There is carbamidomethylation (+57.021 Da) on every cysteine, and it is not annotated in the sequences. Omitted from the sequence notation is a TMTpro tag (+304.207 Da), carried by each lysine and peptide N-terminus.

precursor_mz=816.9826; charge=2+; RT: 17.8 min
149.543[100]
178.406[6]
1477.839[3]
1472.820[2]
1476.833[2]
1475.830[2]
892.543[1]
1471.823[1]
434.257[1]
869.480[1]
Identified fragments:
* 892.543 = y6
* 434.257 = b1
* 869.480 = b6
Putative peptide: ELGHGALAEK (highly likely, 90%)
Modifications: only the fixed ones; Calculated mass: 1631.9492 Da; Mass error: +0.9 ppm; Intensity explained: 3%; Bond coverage: 3 of 9; From protein: Polyribonucleotide nucleotidyltransferase 1, mitochondrial (PNPT1, Q8TCS8); Position in protein: 447-456; Species: Homo sapiens

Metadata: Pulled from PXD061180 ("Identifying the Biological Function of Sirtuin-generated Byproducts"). The sample was obtained from Homo sapiens. Experimental condition: strain: HCT116; material: cell lysate; extract: soluble fraction after 48-58 °C heat gradient; multiplexed treatments: water control, O-acetyl-ADP-ribose, ADP-ribose, nicotinamide, NAD, AMP (1 mM each). Proteolysis: trypsin. The peptide ions were fragmented by HCD; the mass spectrometer was Orbitrap Fusion Lumos.